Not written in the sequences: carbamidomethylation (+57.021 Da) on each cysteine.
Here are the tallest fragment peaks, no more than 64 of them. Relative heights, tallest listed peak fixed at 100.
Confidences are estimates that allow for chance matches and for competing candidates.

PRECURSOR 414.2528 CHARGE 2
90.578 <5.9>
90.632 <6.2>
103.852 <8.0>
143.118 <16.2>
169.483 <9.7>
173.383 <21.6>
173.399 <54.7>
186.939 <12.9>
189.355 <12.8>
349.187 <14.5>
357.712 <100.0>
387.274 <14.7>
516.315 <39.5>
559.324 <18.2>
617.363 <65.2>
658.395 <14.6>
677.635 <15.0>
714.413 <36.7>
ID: LPTEVLR 99%
Mods: none | Molecular formula: C37H66N10O11 | Precursor mass error: -0.2 ppm | Share of listed intensity explained: 55% | Bonds covered: 4 of 6 | Protein: DUF4232 domain-containing protein (FEAC_03240, A0A0D8FYV9) | Position in protein: 122-128 | Organism: Ferrimicrobium acidiphilum | Residues whose order the peaks leave open: V5-R7
Explained peaks: 387.274: y3, 516.315: y4, 617.363: y5, 714.413: y6, 357.712: y6++

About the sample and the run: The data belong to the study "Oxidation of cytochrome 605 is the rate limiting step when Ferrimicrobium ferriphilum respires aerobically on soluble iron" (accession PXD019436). The sample was taken from Ferrimicrobium acidiphilum DSM 19497. Recorded for this sample: run type: fraction series; strain: DSM 19497; material: cells; fraction: basic reverse phase fraction 12. Digested with trypsin. Setup: Orbitrap Fusion, HCD.